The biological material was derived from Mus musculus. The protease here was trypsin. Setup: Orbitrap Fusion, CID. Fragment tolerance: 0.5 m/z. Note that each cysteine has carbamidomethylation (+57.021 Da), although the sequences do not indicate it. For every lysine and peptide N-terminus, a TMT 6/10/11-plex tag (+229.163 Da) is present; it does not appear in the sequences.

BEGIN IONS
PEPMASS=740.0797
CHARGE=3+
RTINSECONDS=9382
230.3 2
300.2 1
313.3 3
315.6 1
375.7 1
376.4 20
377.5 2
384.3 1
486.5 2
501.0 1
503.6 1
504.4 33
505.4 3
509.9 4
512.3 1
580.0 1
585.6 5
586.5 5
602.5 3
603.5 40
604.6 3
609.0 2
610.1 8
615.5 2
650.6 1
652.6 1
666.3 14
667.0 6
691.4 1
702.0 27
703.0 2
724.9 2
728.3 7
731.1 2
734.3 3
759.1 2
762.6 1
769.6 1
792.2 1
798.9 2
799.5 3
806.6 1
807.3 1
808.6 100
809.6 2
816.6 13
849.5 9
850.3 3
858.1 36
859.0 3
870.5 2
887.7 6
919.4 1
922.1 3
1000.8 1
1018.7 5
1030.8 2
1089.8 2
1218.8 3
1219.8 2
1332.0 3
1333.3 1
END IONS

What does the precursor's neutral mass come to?
It comes to 2217.217 Da, via (m/z − 1.00728) × 3.

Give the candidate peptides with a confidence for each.
TESGSDLVAEIANVVQK, probability 0.99

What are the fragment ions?
y1 at 376.4 | y1 isotope at 377.5 | y2-H2O at 486.5 | y2 at 504.4 | y2 isotope at 505.4 | b8++ at 509.9 | y3 at 603.5 | b10++ at 610.1 | b11++ at 666.3 | b12++ at 702.0 | precursor-H2O+++ at 734.3 | y5 at 816.6 | b15++ at 858.1 | y6 at 887.7 | b16++ at 922.1 | b8 at 1018.7 | b9 at 1089.8 | b10 at 1218.8 | b10 isotope at 1219.8 | b11 at 1332.0

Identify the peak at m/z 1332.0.
For m/z 1332.0, the assignment is b11: the first 11 residues (TESGSDLVAEI), charge 1+.

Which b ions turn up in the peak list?
b8, b9, b10, b11, b12, b15 and b16.